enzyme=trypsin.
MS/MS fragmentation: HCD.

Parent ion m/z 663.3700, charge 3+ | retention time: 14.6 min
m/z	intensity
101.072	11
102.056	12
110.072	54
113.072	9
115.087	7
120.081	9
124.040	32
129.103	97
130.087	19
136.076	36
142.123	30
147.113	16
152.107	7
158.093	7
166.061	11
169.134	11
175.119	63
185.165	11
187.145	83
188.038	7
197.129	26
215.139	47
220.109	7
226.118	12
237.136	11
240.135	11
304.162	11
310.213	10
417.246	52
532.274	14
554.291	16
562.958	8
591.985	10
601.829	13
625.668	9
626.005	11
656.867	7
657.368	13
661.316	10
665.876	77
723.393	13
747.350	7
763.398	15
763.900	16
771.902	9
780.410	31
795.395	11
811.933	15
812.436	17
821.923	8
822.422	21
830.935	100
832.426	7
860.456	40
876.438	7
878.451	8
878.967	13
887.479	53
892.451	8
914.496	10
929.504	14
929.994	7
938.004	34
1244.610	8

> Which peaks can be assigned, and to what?
175.119 [y_1 +R] | 304.162 [y_2 +E] | 417.246 [y_3 +I] | 532.274 [y_4 +D] | 661.316 [y_5 +E] | 876.438 [y_7 +SK] | 601.829 [y_10++ +GRL] | 665.876 [y_11++ +K] | 723.393 [y_12++ +D] | 780.410 [y_13++ +N] | 830.935 [y_14++ +T] | 554.291 [y_14+++] | 887.479 [y_15++ +I] | 591.985 [y_15+++] | 938.004 [y_16++ +T] | 625.668 [y_16+++] | 215.139 [b_2 +IT] | 158.093 [y_1-NH3] | 656.867 [y_11-H2O++] | 771.902 [y_13-NH3++] | 821.923 [y_14-H2O++] | 822.422 [y_14-NH3++] | 878.967 [y_15-NH3++] | 197.129 [b_2-H2O] | 310.213 [b_3-H2O] | 187.145 [a_2] | 102.056 [E immonium] | 626.005 [y_16+++ isotope]

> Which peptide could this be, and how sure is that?
ITITNDKGRLSKEDIER
Estimated confidence: 90%